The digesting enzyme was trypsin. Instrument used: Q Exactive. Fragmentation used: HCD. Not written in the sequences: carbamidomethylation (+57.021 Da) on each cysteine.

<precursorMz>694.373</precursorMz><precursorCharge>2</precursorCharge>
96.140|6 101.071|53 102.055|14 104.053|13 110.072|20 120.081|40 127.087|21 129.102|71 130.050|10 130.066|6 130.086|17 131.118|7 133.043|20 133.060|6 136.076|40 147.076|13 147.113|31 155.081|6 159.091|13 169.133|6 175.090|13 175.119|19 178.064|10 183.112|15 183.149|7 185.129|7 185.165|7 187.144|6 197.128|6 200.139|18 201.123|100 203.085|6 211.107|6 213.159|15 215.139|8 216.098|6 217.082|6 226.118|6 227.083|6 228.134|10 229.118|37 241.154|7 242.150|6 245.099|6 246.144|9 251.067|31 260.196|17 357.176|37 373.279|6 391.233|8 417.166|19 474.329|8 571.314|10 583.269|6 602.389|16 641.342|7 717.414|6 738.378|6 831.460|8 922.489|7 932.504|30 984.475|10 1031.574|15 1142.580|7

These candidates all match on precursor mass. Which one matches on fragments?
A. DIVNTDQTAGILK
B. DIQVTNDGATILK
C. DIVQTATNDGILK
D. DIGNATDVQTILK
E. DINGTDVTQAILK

B, which is DIQVTNDGATILK.

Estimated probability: 0.99
Ion assignments: 201.123 = a2, 129.102 = y1-18, 101.071 = Q immonium, 229.118 = b2, 357.176 = b3, 147.113 = y1, 932.504 = y9, 130.086 = y1-17, 260.196 = y2, 602.389 = y6, 1031.574 = y10, 571.314 = y11-18(2+), 831.460 = y8, 474.329 = y4, 373.279 = y3, 717.414 = y7, 211.107 = b2-18